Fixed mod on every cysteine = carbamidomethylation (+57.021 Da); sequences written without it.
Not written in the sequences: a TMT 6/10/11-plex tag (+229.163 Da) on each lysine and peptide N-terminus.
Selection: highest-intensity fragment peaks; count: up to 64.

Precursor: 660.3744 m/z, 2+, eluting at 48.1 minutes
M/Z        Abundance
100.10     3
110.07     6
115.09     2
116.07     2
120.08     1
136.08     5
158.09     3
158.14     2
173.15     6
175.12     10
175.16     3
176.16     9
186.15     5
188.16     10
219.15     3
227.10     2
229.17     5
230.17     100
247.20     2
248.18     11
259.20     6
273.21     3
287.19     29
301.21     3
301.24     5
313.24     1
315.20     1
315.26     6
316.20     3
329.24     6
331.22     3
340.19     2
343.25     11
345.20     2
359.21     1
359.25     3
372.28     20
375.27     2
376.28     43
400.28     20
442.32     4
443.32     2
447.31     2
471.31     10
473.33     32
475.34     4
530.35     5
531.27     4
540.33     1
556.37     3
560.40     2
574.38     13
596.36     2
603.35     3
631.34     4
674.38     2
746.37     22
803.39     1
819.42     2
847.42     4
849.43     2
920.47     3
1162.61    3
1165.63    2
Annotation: y1+ at 376.28; y2+ at 473.33; y3+ at 574.38; y5+ at 849.43; y6+ at 920.47; b1+ at 287.19; b2+ at 400.28; b3+ at 471.31; b4+ at 631.34; b5+ at 746.37; b6+ at 847.42; y1-NH3+ at 359.25; y3-H2O+ at 556.37; a1+ at 259.20; a2+ at 372.28; a3+ at 443.32; a4+ at 603.35; a6+ at 819.42; whole tag at 230.17
ID: GIACDTPK (0.99)
Molecular formula: C51[13C]8H100N12[15N]2O17S; Mass error: +1.7 ppm; Cleavages seen: 7 of 7

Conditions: The proteins were cleaved with trypsin. The fragmentation method was HCD, and the measurements were made on Q Exactive HF.